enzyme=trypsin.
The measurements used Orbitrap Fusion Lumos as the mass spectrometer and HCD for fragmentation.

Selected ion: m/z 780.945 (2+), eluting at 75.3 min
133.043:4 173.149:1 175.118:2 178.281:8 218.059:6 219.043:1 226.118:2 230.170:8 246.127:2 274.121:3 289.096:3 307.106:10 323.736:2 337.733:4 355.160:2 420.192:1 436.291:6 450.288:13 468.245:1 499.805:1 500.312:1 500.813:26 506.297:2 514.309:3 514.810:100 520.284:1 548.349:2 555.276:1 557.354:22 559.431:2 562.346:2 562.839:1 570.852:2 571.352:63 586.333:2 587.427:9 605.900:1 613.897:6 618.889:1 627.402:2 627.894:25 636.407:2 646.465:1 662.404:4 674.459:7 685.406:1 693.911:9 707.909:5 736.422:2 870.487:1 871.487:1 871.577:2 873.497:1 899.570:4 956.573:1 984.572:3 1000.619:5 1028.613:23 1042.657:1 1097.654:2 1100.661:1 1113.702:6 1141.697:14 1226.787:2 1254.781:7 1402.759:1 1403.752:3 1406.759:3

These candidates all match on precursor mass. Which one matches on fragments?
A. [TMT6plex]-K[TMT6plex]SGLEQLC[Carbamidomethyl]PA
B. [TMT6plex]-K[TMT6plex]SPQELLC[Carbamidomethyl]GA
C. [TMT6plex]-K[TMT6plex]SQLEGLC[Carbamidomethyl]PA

B: [TMT6plex]-K[TMT6plex]SPQELLC[Carbamidomethyl]GA. The matched b and y ions number 3 for A, 13 for B and 3 for C.

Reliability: 0.99
Explained peaks:
  133.043 immonium C(cam)
  218.059 int. C[Carbamidomethyl]G
  226.118 int. PQ
  230.170 whole tag
  246.127 int. LC[Carbamidomethyl]-CO
  274.121 int. LC[Carbamidomethyl]
  289.096 y3-H2O
  307.106 y3
  355.160 int. PQE
  420.192 y4
  468.245 int. PQEL
  506.297 b5-NH3++
  514.810 b5++
  559.431 a1
  562.346 b6-H2O++
  562.839 b6-NH3++
  571.352 b6++
  587.427 b1
  618.889 b7-H2O++
  627.894 b7++
  646.465 a2
  674.459 b2
  707.909 b8++
  736.422 b9++
  871.577 a4
  899.570 b4
  1000.619 a5
  1028.613 b5
  1113.702 a6
  1141.697 b6
  1226.787 a7
  1254.781 b7